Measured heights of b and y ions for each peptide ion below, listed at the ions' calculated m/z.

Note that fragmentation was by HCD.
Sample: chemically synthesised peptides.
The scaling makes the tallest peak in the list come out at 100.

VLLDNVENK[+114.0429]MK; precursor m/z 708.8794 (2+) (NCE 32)
147.113: 30 <y1>
213.160: 99 <b2>
278.153: 12 <y2>
520.291: 20 <y3>
602.803: 11 <y9++>
634.334: 32 <y4>
763.377: 95 <y5>
862.445: 37 <y6>
976.488: 46 <y7>
1091.515: 100 <y8>
1204.599: 87 <y9>

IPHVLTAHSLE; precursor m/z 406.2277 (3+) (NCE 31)
148.060: 100 <y1>
211.144: 13 <b2>
261.145: 25 <y2>
348.203: 59 <b3>
435.253: 39 <b8++>
447.271: 52 <b4>
478.769: 34 <b9++>
485.235: 75 <y4>
503.769: 93 <y9++>
552.296: 62 <y10++>
556.273: 26 <y5>
657.320: 44 <y6>
732.440: 21 <b7>
770.404: 56 <y7>
869.473: 69 <y8>

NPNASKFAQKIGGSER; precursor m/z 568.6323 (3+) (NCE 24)
175.119: 11 <y1>
212.103: 28 <b2>
309.664: 11 <y6++>
326.146: 11 <b3>
373.711: 22 <y7++>
397.183: 11 <b4>
448.215: 11 <y4>
473.259: 11 <y9++>
505.237: 100 <y5>
543.788: 44 <b10++>
546.793: 28 <y10++>
600.330: 44 <b11++>
610.841: 6 <y11++>
618.321: 67 <y6>
628.841: 6 <b12++>
654.357: 33 <y12++>
689.875: 39 <y13++>
746.416: 11 <y7>
746.897: 39 <y14++>
795.423: 11 <y15++>

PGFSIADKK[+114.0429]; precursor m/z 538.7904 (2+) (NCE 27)
155.081: 63 <b2>
261.156: 29 <y1>
302.150: 47 <b3>
344.703: 2 <y5++>
389.182: 27 <b4>
389.251: 27 <y2>
461.753: 9 <y7++>
490.264: 3 <y8++>
502.266: 13 <b5>
504.278: 30 <y3>
573.303: 6 <b6>
575.315: 100 <y4>
775.431: 87 <y6>
816.425: 14 <b8>
922.499: 46 <y7>
979.521: 76 <y8>

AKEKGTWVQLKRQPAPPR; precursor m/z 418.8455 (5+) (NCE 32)
175.119: 30 <y1>
185.116: 5 <y3++>
200.139: 6 <b2>
269.161: 2 <y5++>
272.172: 24 <y2>
329.182: 4 <b3>
354.889: 2 <y9+++>
369.224: 100 <y3>
397.575: 2 <y10+++>
411.241: 9 <y7++>
430.598: 6 <y11+++>
440.262: 4 <y4>
450.751: 5 <b8++>
457.277: 2 <b4>
475.288: 22 <y8++>
475.949: 3 <b12+++>
492.625: 8 <y12+++>
514.298: 1 <b5>
514.780: 2 <b9++>
518.635: 4 <b13+++>
526.307: 3 <y13+++>
531.830: 29 <y9++>
537.314: 9 <y5>
545.314: 9 <y14+++>
588.013: 4 <y15+++>
595.859: 39 <y10++>
615.346: 2 <b6>
645.394: 15 <y11++>
665.373: 3 <y6>
738.433: 4 <y12++>
801.425: 3 <b7>
817.468: 2 <y14++>
900.494: 2 <b8>

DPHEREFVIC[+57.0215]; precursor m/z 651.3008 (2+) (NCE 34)
179.048: 100 <y1>
213.087: 2 <b2>
292.133: 38 <y2>
382.670: 5 <b6++>
391.201: 1 <y3>
456.204: 18 <b7++>
505.738: 15 <b8++>
545.261: 17 <y8++>
562.280: 2 <b9++>
593.787: 12 <y9++>
764.332: 2 <b6>
823.413: 4 <y6>
952.456: 9 <y7>
1010.469: 11 <b8>
1089.515: 5 <y8>
1123.553: 3 <b9>

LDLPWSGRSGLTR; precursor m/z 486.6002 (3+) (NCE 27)
229.118: 12 <b2>
342.202: 2 <b3>
373.717: 1 <y7++>
417.233: 5 <y8++>
510.273: 13 <y9++>
558.799: 100 <y10++>
615.341: 29 <y11++>
672.855: 23 <y12++>

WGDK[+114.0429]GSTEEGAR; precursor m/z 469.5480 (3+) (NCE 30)
175.119: 24 <y1>
244.108: 2 <b2>
246.156: 15 <y2>
281.135: 2 <y5++>
301.140: 2 <b4++>
303.178: 66 <y3>
331.659: 5 <y6++>
359.135: 3 <b3>
373.167: 1 <b6++>
432.220: 100 <y4>
524.755: 8 <y9++>
561.263: 68 <y5>
582.268: 6 <y10++>
601.273: 9 <b4>
610.779: 11 <y11++>
658.294: 7 <b5>
662.310: 26 <y6>
745.326: 8 <b6>
749.342: 11 <y7>
806.364: 28 <y8>
846.374: 5 <b7>
975.417: 2 <b8>

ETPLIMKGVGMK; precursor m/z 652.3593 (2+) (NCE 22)
147.113: 3 <y1>
231.098: 3 <b2>
335.175: 1 <y3>
441.234: 3 <b4>
491.265: 3 <y5>
537.314: 100 <y10++>
587.838: 6 <y11++>
619.360: 3 <y6>
750.400: 13 <y7>
863.484: 5 <y8>
969.544: 1 <b9>
976.568: 2 <y9>
1073.621: 10 <y10>